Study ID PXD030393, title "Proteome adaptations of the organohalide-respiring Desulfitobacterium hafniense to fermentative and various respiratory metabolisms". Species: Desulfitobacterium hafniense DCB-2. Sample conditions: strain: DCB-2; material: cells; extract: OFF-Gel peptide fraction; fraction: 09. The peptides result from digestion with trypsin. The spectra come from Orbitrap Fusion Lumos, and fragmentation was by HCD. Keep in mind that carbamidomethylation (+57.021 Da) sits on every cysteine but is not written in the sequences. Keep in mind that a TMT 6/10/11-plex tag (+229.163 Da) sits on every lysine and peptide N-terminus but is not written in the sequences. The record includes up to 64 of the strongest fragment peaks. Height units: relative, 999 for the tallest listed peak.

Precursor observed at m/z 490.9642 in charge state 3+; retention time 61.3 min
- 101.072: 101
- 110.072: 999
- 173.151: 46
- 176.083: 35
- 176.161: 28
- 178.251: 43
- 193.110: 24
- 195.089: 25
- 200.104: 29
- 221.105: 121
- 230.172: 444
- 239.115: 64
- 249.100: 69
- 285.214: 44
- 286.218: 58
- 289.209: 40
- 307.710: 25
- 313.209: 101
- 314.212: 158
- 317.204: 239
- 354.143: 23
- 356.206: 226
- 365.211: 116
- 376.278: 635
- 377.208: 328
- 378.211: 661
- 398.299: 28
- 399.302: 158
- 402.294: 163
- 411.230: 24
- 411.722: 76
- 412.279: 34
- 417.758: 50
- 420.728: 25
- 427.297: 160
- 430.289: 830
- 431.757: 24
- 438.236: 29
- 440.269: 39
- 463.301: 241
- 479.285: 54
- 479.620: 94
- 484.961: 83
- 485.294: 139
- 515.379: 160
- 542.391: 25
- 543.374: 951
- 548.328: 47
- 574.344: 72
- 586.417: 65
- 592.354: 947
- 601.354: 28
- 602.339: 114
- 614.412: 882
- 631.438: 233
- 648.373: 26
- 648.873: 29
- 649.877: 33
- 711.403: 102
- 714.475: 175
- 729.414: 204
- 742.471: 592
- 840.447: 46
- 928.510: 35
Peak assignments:
- y1, 376.278
- y3, 592.354
- y4, 729.414
- y4^2, 365.211
- y6, 928.510
- b1, 317.204
- b2, 430.289
- b3, 543.374
- b4, 614.412
- b5, 742.471
- b6^2, 440.269
- y3-H2O, 574.344
- y4-H2O, 711.403
- y4-H2O^2, 356.206
- y5-NH3, 840.447
- y5-NH3^2, 420.728
- b2-H2O, 412.279
- b6-NH3^2, 431.757
- a1, 289.209
- a2, 402.294
- a3, 515.379
- a4, 586.417
- a5, 714.475
- p-H2O^3, 484.961
- p-NH3^3, 485.294
- int. AQ, 200.104
- int. HT-H2O, 221.105
- int. HT, 239.115
- int. HTD, 354.143
- immonium Q, 101.072
- immonium H, 110.072
- tag ion, 230.172
Top candidate: SLIAQHTDK
Probability: 99%
Modified residues: only the fixed ones
Molecular formula: C59[13C]8H113N15[15N]2O19
Calculated monoisotopic mass: 1469.8608 Da
Mass error: +6.8 ppm
Share of listed intensity explained: 74%
Bonds covered: 7 of 8
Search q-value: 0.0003
From protein: Beta-lactamase domain protein (Dhaf_0271, B8G0S0)
Organism: Desulfitobacterium hafniense
Precursor neutral mass: 1469.871 Da
Residues the ladder does not order: T7-D8